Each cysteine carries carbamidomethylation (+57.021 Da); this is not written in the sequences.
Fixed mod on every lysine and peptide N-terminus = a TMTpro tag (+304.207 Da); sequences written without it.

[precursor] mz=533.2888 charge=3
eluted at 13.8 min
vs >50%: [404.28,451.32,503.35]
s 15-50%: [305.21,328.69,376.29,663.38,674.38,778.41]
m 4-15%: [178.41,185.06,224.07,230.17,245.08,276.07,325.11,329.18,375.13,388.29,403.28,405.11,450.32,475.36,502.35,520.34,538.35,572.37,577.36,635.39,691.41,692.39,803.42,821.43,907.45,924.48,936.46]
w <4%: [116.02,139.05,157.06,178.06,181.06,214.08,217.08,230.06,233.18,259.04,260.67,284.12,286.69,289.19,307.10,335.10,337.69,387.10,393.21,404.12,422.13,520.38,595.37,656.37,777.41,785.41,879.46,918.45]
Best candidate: unassigned

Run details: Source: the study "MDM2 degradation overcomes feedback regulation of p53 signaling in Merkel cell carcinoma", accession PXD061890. Sample origin: Homo sapiens. Protease: trypsin. For these measurements the instrument was Orbitrap Fusion Lumos and fragmentation was done by HCD.